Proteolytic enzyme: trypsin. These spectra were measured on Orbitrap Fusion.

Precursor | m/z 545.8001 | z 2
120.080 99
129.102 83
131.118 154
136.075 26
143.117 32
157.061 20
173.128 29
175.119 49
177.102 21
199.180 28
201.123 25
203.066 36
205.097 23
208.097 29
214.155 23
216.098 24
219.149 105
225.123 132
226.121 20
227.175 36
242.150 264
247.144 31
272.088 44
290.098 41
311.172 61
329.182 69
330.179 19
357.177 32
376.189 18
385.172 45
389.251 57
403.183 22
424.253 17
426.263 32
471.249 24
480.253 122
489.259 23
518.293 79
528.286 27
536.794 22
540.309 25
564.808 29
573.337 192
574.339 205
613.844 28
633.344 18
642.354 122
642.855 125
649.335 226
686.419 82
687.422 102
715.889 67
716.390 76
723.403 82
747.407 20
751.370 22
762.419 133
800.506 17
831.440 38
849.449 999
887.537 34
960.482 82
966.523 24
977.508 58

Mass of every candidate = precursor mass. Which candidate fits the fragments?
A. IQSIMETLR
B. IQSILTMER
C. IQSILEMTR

A, peptide IQSIMETLR. Matched b and y ion counts: 10 for A, 8 for B and 8 for C.

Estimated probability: 99%
Peak labels: int(SI-28) (173.128); y1 (175.119); int(SI) (201.123); a2 (214.155); int(QS) (216.098); b2-17 (225.123); b2 (242.150); b3-18 (311.172); b3 (329.182); y3 (389.251); b4-18 (424.253); y8-18(2+) (480.253); y8(2+) (489.259); y4 (518.293); parent-18(2+) (536.794); y5 (649.335); y6 (762.419); y7-18 (831.440); y7 (849.449); y8-17 (960.482); y8 (977.508)
Likely also present: SDSILPSITR, charge 2, m/z 544.80; its peaks: b2 (203.066); b3 (290.098); b4 (403.183); y5 (573.337); y6 (686.419)